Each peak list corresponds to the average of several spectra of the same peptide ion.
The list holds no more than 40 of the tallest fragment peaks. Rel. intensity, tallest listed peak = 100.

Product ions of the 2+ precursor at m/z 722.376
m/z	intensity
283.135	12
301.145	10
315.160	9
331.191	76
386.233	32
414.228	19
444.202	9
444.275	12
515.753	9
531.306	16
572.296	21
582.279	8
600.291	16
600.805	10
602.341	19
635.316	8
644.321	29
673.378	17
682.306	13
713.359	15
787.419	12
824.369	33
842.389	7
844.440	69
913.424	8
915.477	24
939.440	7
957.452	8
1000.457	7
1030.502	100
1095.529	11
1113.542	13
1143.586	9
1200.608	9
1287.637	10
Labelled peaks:
- y11, 1030.50
- y3, 331.19
- y9, 844.44
- a5, 386.23
- y14 2+, 644.32
- y10, 915.48
- y12 2+, 572.30
- y6, 602.34
- b5, 414.23
- y7, 673.38
- b7, 600.29
- y5, 531.31
- precursor-H2O 2+, 713.36
- b13, 1113.54
- y8, 787.42
- y4, 444.28
- b4-H2O, 283.14
- b13-H2O, 1095.53
- b4, 301.15
- y13 2+, 600.81
- y14, 1287.64
- y12, 1143.59
- y13, 1200.61
- y11 2+, 515.75
- b11, 913.42
- b7-H2O, 582.28
- y14-H2O 2+, 635.32
- b10, 842.39
- b12, 1000.46
Assignment: GVSGLN(deam)AGNAASIPSK, almost certain
Mods: deamidation on N6
Elemental formula: C60H102N18O23
Calculated mass: 1442.7365 Da
Source protein: Non-specific lipid-transfer protein (P19656)
Location: 86-101
Residues the ladder does not order: G1-V2, P14-K16

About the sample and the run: Species sampled: Zea mays. MS2 fragmentation method: CID.